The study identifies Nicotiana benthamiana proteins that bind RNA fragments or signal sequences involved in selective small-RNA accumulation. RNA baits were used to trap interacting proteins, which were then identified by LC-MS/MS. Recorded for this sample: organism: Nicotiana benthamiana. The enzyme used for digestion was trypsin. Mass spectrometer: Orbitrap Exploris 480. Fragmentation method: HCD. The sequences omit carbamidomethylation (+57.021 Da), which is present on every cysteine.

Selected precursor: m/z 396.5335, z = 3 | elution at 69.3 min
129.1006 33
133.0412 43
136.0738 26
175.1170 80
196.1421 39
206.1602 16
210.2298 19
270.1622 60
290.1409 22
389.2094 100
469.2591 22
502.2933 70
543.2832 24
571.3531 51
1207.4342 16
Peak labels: 389.21 y(3); 175.12 y(1); 502.29 y(4); 133.04 imm(C(cam)); 136.07 imm(Y); 290.14 y(2)
Proposed peptides: {"KFSYCLVDR": "confident, 99%"}
Modifications: only the fixed ones; Formula: C53H82N14O15S; Monoisotopic mass: 1186.5805 Da; Precursor error: -1.5 ppm; Intensity explained: 55%; Bonds covered: 4 of 8; Neutral mass: 1186.579 Da; Residues whose order the peaks leave open: K1-C5